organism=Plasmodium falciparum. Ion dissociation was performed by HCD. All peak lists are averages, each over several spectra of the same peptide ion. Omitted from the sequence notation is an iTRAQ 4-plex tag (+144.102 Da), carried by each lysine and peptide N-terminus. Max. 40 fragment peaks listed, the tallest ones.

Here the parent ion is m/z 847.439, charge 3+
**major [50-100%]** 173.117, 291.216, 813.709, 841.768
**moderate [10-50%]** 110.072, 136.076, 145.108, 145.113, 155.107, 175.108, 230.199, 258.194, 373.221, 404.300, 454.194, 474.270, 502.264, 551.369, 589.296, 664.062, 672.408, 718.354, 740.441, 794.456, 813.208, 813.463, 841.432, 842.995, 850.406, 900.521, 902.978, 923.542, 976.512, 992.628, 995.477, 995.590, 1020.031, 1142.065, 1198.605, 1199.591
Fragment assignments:
- y1 +K, 291.216
- y2 +I, 404.300
- y3 +F, 551.369
- y5 +NE, 794.456
- y12++, 902.978
- y13++ +F, 976.512
- y14++ +S, 1020.031
- y16++ +DE, 1142.065
- b1 +L, 258.194
- b2 +D, 373.221
- b3 +E, 502.264
- b4 +S, 589.296
- b6 +FN, 850.406
- b14++, 995.477
- b5-H2O, 718.354
- a1, 230.199
- a3, 474.270
- precursor-H2O+++, 841.432
- precursor-NH3+++, 841.768
- intact tag, 145.108
Peptide candidates:
  LDESFNSFENFKNEFIK 99%
Molecular formula: C109[13C]9H174N25[15N]3O34
Share of listed intensity explained: 49%
Order taken from the database: S7-K12, N13-E14